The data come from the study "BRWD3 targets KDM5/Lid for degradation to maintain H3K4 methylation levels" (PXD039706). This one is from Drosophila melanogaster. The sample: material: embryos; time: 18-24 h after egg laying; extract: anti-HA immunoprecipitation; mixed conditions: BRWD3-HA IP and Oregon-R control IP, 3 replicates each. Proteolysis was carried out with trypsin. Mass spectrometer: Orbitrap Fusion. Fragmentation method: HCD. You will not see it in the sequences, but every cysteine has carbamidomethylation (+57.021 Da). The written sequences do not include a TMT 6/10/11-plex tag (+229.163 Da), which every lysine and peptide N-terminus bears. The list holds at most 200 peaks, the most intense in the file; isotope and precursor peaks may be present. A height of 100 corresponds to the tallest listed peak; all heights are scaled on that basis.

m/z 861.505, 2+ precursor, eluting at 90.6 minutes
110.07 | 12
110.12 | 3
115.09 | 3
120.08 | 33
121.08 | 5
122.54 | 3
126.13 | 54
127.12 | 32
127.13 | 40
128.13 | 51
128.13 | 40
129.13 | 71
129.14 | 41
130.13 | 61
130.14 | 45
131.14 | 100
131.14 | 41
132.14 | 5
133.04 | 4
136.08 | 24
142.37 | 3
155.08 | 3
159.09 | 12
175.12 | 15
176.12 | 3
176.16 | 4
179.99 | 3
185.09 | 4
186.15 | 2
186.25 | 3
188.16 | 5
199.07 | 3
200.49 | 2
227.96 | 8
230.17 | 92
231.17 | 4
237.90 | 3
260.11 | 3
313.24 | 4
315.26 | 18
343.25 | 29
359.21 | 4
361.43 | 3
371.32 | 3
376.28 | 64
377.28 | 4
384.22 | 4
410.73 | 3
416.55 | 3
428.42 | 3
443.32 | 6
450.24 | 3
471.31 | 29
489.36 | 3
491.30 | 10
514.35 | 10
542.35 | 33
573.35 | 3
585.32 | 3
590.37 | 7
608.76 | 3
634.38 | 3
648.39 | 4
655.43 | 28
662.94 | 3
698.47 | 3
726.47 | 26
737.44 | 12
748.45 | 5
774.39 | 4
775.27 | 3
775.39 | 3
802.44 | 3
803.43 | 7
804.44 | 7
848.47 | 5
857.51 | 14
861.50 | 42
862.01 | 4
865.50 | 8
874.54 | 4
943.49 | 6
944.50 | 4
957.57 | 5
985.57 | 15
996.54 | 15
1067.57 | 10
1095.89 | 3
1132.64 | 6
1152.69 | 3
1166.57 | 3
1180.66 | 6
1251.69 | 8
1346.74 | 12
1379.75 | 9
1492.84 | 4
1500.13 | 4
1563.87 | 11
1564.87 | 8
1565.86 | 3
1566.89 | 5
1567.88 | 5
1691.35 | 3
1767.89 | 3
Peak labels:
y1 +K: 376.28
y2 +D: 491.30
y3 +V: 590.37
y4 +F: 737.44
y5 +Q: 865.50
y6 +M: 996.54
y7 +A: 1067.57
y8 +L: 1180.66
y9 +A: 1251.69
y10 +Q: 1379.75
b1 +L: 343.25
b2 +Q: 471.31
b3 +A: 542.35
b4 +L: 655.43
b5 +A: 726.47
b6 +M: 857.51
b7 +Q: 985.57
b8 +F: 1132.64
b10 +VD: 1346.74
y3-17: 573.35
y5-17: 848.47
a1: 315.26
a2: 443.32
a3: 514.35
a5: 698.47
a7: 957.57
parent(2+): 861.50
int(MQ): 260.11
int(QALA): 384.22
immonium F: 120.08
whole tag: 230.17
reporter: 126.13
reporter: 127.12
reporter: 127.13
reporter: 128.13
reporter: 128.13
reporter: 129.13
reporter: 129.14
reporter: 130.13
reporter: 130.14
reporter: 131.14
reporter: 131.14
immonium F isotope: 121.08
reporter isotope: 132.14
whole tag isotope: 231.17
y1 isotope: 377.28
Top hit: LQALAMQFVDK [99%]
Modifications: only the fixed ones
Theoretical neutral mass: 1720.9952 Da
Intensity explained: 81%
Cleavages seen: 10 of 10
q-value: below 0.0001